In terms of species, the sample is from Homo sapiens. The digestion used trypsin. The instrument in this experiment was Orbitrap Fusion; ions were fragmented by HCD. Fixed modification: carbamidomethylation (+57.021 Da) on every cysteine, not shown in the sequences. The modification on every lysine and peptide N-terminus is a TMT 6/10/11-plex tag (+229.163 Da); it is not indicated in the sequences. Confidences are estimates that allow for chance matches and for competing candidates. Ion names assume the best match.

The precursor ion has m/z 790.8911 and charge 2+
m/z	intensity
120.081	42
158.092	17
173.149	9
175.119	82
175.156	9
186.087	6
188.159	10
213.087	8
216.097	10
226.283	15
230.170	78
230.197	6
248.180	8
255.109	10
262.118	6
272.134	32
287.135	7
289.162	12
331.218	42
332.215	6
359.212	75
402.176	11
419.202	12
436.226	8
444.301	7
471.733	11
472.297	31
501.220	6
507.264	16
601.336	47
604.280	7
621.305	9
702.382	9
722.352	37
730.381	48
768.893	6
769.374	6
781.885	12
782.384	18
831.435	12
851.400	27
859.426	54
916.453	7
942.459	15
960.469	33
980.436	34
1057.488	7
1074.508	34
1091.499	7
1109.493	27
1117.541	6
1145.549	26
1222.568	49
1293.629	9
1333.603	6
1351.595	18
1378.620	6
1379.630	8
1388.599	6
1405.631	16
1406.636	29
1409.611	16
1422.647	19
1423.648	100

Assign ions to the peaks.
175.119  y1
289.162  y2
436.226  y3
507.264  y4
621.305  y5
722.352  y6
851.400  y7
980.436  y8
1109.493  y9
1222.568  y10
359.212  b1
472.297  b2
601.336  b3
730.381  b4
859.426  b5
960.469  b6
1074.508  b7
1145.549  b8
1406.636  b10
158.092  y1-NH3
272.134  y2-NH3
419.202  y3-NH3
604.280  y5-NH3
942.459  b6-H2O
1057.488  b7-NH3
331.218  a1
444.301  a2
702.382  a4
781.885  prec-H2O²⁺
782.384  prec-NH3²⁺
186.087  NA internal
216.097  TN internal
262.118  FN internal
287.135  TNA internal
501.220  LEEE internal
120.081  F immonium
230.170  intact tag

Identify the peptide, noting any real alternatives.
* ELEEETNAFNR | very high, 99%

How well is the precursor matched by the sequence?
Taking 790.8913 as the calculated m/z, the error equals -0.3 ppm.

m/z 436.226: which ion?
m/z: 436.226 | Ion: y3 | Description: the last 3 residues (FNR), charge 1+

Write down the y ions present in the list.
y1, y2, y3, y4, y5, y6, y7, y8, y9 and y10.

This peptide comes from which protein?
Septin-8 (SEPTIN8, Q92599), residues 390 to 400.